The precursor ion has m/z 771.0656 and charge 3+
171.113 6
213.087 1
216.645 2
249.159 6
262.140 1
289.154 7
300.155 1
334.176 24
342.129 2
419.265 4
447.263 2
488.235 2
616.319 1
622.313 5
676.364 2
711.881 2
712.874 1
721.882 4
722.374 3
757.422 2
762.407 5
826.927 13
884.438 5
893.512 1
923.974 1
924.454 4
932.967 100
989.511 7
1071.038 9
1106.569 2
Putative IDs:
- VAYIPDETAAQQNPSPQLRGR | fairly high
PTMs: none
Calculated monoisotopic mass: 2310.1717 Da
Bond coverage: 9 of 20
Source protein: Insulin-like growth factor 2 mRNA-binding protein 3 (Igf2bp3, Q9CPN8)
Position in protein: 151-171
Taxon: Mus musculus
Precursor neutral mass: 2310.175 Da
Stretches of unproven order: A10-R21
Interpreted peaks:
932.967 → y17^2
334.176 → b3
826.927 → y15^2
1071.038 → y19^2
989.511 → y18^2
171.113 → b2
884.438 → y16^2
762.407 → y14^2
419.265 → a4
924.454 → y17-17^2
676.364 → y12^2
1106.569 → y20^2
711.881 → y13^2
342.129 → internal-PDE
447.263 → b4
213.087 → internal-PD

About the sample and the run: Sample organism: Mus musculus. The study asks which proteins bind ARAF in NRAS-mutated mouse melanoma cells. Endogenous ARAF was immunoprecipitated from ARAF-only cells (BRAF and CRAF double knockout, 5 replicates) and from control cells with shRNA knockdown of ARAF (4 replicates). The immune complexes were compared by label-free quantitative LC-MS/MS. Sample details: strain: NRAS-mutated mouse melanoma cells; material: cultured melanoma cells; medium: HAM F-12 with 10% fetal bovine serum; extract: anti-ARAF immunoprecipitation, on-bead tryptic digest. enzyme=trypsin. Acquisition: HCD on Q Exactive HF-X.